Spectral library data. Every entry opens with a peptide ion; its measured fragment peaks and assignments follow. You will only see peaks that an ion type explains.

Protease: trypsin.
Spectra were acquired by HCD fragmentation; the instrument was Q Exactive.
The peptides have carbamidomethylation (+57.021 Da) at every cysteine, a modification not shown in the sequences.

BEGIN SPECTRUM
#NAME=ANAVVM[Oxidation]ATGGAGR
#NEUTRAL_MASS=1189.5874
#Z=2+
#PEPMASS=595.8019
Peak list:
mz:143.118 int:6 <int AV-CO>
mz:158.092 int:6 <a2>
mz:169.061 int:8 <b2-NH3>
mz:171.112 int:6 <int AV>
mz:175.119 int:12 <y1>
mz:186.087 int:70 <b2>
mz:240.097 int:7 <b3-NH3>
mz:247.112 int:5 <int VM[Oxidation]>
mz:257.124 int:100 <b3>
mz:285.154 int:9 <int NAV>
mz:328.197 int:14 <a4>
mz:339.165 int:7 <b4-NH3>
mz:356.192 int:24 <b4>
mz:417.219 int:20 <y5>
mz:518.268 int:29 <y6>
mz:589.304 int:46 <y7>
mz:672.340 int:41 <y8-CH4SO>
mz:736.340 int:39 <y8>
mz:771.409 int:72 <y9-CH4SO>
mz:835.408 int:47 <y9>
mz:870.480 int:15 <y10-CH4SO>
mz:934.469 int:11 <y10>
mz:941.520 int:7 <y11-CH4SO>
END SPECTRUM
Estimated probability: 0.99

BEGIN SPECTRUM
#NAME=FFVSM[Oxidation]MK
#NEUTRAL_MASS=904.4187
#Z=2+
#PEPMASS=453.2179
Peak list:
mz:120.081 int:100 <Imm-F>
mz:129.102 int:12 <y1-H2O>
mz:130.086 int:6 <y1-NH3>
mz:147.112 int:11 <y1>
mz:267.148 int:22 <a2>
mz:278.152 int:5 <y2>
mz:448.222 int:9 <y4-CH4SO>
mz:512.219 int:9 <y4>
mz:547.289 int:17 <y5-CH4SO>
mz:611.287 int:9 <y5>
mz:694.356 int:7 <y6-CH4SO>
END SPECTRUM
Estimated probability: 0.90
Runners-up: FFVSMM[Oxidation]K [0.05]

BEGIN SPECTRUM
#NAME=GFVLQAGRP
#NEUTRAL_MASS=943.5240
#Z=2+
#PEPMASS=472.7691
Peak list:
mz:112.087 int:39 <Imm-R-NH3>
mz:120.081 int:100 <Imm-F>
mz:177.102 int:60 <a2>
mz:205.097 int:70 <b2>
mz:255.144 int:97 <y2-NH3>
mz:400.229 int:47 <y4>
mz:528.288 int:67 <y5>
mz:641.371 int:73 <y6>
END SPECTRUM
Estimated probability: 0.99